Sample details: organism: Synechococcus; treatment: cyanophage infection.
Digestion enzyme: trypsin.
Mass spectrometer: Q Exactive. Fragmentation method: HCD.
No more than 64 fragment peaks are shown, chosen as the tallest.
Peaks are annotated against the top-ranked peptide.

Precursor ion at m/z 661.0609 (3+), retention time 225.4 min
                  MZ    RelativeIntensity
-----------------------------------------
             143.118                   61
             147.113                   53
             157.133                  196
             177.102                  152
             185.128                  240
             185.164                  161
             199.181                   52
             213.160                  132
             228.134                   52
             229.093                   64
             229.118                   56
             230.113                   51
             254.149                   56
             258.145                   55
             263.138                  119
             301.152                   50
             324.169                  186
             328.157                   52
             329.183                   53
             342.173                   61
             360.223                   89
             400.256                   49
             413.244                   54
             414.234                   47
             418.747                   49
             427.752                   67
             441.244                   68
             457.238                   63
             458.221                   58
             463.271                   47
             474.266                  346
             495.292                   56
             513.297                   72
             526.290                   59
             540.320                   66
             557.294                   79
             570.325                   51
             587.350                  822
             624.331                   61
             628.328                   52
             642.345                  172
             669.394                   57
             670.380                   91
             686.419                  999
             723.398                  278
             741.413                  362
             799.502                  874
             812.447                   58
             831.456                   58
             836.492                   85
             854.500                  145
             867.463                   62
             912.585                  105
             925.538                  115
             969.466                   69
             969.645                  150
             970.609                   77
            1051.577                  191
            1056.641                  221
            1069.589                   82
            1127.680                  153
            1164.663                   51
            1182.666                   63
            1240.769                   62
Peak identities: 147.113 is y1 +K; 360.223 is y3 +NV; 474.266 is y4 +N; 587.350 is y5 +L; 686.419 is y6 +V; 799.502 is y7 +I; 400.256 is y7²⁺; 912.585 is y8 +I; 1056.641 is y10 +SG; 1127.680 is y11 +A; 1240.769 is y12 +L; 185.128 is b2 +LA; 414.234 is b5 +TGA; 513.297 is b6 +V; 642.345 is b7 +E; 741.413 is b8 +V; 854.500 is b9 +L; 925.538 is b10 +A; 1069.589 is b12 +SG; 1182.666 is b13 +I; 457.238 is y4-NH3; 570.325 is y5-NH3; 669.394 is y6-NH3; 495.292 is b6-H2O; 624.331 is b7-H2O; 723.398 is b8-H2O; 836.492 is b9-H2O; 1051.577 is b12-H2O; 1164.663 is b13-H2O; 157.133 is a2; 185.164 is int(VL-CO); 213.160 is int(VL); 228.134 is int(LN); 229.093 is int(NN); 229.118 is int(VE); 230.113 is int(ATG); 258.145 is int(SGI); 301.152 is int(ATGA); 329.183 is int(TGAV); 441.244 is int(VLNN)
Best candidate: LATGAVEVLASGIIVLNNVK (99%)
PTMs: none
Theoretical neutral mass: 1980.1619 Da
Share of listed intensity explained: 79%
Bonds covered: 14 of 19
Order not fixed by the main ion series: L1-A2, T3-A5, S11-G12, N18-V19